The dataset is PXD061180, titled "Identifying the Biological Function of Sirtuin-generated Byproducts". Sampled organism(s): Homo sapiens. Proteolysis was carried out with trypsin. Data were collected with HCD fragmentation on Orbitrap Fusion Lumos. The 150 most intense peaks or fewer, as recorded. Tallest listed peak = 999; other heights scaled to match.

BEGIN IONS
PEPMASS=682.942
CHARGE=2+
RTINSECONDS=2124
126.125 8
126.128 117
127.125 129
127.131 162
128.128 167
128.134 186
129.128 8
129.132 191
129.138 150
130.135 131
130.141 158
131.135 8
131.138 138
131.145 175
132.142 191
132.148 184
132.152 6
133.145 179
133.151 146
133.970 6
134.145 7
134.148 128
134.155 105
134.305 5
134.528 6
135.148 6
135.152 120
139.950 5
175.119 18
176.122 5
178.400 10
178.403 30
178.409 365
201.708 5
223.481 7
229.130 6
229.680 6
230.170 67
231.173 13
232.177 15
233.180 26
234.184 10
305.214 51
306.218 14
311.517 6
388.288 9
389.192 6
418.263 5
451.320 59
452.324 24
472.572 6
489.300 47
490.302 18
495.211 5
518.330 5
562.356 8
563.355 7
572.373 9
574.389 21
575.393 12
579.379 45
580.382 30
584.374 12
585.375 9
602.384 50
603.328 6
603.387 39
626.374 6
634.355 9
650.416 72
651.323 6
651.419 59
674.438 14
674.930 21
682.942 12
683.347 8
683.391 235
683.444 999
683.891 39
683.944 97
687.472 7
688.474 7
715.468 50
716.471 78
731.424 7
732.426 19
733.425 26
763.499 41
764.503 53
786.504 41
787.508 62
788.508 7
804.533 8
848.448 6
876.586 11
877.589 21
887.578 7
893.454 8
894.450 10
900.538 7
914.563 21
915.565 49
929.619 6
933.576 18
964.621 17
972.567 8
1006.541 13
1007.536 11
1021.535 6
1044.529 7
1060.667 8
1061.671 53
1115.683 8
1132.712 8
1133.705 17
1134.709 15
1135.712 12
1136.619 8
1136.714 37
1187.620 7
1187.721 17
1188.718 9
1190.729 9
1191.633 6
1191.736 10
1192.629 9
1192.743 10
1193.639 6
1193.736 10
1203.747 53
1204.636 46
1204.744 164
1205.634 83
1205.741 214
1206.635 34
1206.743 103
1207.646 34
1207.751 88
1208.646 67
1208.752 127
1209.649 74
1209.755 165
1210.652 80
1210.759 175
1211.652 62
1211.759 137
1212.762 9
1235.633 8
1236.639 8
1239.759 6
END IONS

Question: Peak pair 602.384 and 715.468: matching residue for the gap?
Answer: Gap 113.084: leucine or isoleucine (L/I), residue mass 113.084.

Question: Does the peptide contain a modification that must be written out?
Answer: Yep: a TMTpro tag on the N-terminus and a TMTpro tag on K7.

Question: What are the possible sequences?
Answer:
#1 [+304.2071]-PSLLAQK[+304.2071] - 0.95

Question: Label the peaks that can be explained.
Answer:
mz,ion
132.14,tag reporter
129.13,tag reporter
128.13,tag reporter
132.15,tag reporter
133.15,tag reporter
131.15,tag reporter
128.13,tag reporter
127.13,tag reporter
130.14,tag reporter
129.14,tag reporter
133.15,tag reporter
131.14,tag reporter
130.14,tag reporter
127.13,tag reporter
134.15,tag reporter
135.15,tag reporter
126.13,tag reporter
134.16,tag reporter
650.42,y3
451.32,y1
651.42,y3+i
305.21,tag ion
602.38,b3
715.47,b4
489.30,b2
579.38,y2
763.50,y4
786.50,b5
603.39,b3+i
580.38,y2+i
452.32,y1+i
574.39,a3
914.56,b6
490.30,b2+i
306.22,tag ion+i
575.39,a3+i
584.37,b3-H2O
682.94,prec²⁺
876.59,y5
585.38,b3-H2O+i
126.13,tag reporter
131.14,tag reporter
129.13,tag reporter
562.36,y2-NH3
134.15,tag reporter
687.47,a4
132.15,tag reporter
135.15,tag reporter

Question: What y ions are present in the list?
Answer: y1, y2, y3, y4 and y5.

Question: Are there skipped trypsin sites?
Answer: There are none.

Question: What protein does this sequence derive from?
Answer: AP-2 complex subunit mu (AP2M1, Q96CW1), residues 313 to 319.

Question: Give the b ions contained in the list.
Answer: b2, b3, b4, b5 and b6.